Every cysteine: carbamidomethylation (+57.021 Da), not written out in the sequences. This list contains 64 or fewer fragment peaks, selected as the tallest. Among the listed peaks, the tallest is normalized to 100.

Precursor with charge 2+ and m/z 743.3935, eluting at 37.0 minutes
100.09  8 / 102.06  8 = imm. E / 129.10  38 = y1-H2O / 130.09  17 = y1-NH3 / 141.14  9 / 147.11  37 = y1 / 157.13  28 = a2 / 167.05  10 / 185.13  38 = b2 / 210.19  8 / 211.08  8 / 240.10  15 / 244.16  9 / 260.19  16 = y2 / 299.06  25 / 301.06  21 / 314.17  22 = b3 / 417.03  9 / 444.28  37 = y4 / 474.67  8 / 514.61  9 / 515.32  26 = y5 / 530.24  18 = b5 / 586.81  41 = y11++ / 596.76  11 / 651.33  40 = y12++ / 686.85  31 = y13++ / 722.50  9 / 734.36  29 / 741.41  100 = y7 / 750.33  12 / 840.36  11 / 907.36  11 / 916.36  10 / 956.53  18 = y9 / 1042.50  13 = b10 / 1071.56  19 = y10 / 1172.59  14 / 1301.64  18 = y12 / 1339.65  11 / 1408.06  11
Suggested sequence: LAETDSKPEAPSIK
Match confidence: very high
Next best: none found
Modifications: none
Chemical formula: C64H108N16O24
Intensity explained: 68%
Protein: Uncharacterized protein (AXG93_2997s1090, A0A176VSB4)
Location: 181-194
Taxon: Marchantia polymorpha
Residues the ladder does not order: S6-K7, P8-E9, P11-S12

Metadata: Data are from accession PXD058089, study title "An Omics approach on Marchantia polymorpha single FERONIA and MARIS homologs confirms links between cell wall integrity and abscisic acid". Sample: Marchantia polymorpha. Recorded for this sample: run type: fraction series; material: thallus with rhizoids; pooled conditions: Tak-1, Tak-2, Mpfer-1, Mpmri-1; extract: strong cation exchange fractionation; fraction: SCX fraction 5. Protein cleavage by trypsin. Mass spectrometer Q Exactive Plus, fragmentation HCD.